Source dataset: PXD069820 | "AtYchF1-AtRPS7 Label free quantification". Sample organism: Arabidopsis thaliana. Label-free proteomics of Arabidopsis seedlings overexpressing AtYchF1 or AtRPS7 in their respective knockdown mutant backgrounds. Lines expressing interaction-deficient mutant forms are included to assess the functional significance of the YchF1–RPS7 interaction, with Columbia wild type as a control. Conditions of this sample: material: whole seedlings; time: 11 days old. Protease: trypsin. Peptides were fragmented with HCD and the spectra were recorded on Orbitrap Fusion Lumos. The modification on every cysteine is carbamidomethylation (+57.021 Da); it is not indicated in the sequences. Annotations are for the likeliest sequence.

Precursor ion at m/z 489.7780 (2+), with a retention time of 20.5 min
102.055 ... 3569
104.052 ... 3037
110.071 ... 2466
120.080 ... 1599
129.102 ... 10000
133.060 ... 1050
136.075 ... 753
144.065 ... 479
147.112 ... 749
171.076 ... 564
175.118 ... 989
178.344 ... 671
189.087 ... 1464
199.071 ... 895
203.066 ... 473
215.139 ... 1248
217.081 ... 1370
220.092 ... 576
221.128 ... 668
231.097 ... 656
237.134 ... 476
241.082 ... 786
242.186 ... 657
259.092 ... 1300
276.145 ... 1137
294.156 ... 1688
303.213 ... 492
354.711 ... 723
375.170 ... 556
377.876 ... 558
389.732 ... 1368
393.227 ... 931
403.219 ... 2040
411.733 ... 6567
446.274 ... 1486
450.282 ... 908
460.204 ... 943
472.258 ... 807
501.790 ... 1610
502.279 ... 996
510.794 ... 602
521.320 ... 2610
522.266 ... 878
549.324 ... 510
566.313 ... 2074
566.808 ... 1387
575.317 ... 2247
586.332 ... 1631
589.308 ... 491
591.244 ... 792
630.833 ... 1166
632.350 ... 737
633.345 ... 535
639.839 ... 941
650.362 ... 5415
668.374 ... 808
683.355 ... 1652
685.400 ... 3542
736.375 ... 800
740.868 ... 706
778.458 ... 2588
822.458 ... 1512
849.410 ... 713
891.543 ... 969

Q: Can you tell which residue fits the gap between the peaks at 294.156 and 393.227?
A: The gap is 99.071, which matches valine (V), residue mass 99.068.

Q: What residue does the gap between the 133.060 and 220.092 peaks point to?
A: Gap of 87.032 observed, consistent with residue mass 87.032 for serine (S).

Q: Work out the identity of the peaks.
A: imm(H) at 110.07 | a(2) at 129.10 | y(1) at 133.06 | y(2)-NH3 at 203.07 | y(2) at 220.09 | b(3)-H2O at 276.15 | b(3) at 294.16 | b(4) at 393.23 | y(7)-NH3²⁺ at 403.22 | y(7)²⁺ at 411.73 | b(5) at 549.32 | y(5) at 586.33 | y(6)-NH3 at 668.37 | y(6) at 685.40 | y(7) at 822.46

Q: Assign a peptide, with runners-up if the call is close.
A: GVHVRPLSN
Chance of being right: 99%

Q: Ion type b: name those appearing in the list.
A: b3, b4 and b5.